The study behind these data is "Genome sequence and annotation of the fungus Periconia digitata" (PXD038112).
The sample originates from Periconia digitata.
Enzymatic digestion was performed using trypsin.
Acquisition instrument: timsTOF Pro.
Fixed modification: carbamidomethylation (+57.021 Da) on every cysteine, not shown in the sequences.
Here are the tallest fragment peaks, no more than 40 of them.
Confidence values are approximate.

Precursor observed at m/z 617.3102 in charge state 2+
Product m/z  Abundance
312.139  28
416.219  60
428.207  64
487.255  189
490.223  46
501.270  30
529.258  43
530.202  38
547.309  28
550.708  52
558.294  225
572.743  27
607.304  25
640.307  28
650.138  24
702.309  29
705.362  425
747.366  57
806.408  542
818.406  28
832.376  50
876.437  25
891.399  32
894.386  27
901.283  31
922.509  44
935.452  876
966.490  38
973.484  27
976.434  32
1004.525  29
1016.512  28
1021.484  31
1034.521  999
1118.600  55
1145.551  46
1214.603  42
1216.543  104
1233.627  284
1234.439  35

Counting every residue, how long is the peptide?
Residues: 12.

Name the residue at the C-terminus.
It is arginine (R).

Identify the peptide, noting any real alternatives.
* AQVETFAAGSPR (prob. 99%)

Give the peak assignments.
416.219  y4
428.207  b4
487.255  y5
529.258  b5
558.294  y6
705.362  y7
747.366  b7
806.408  y8
818.406  b8
935.452  y9
1016.512  y10-H2O
1034.521  y10
1145.551  y11-NH3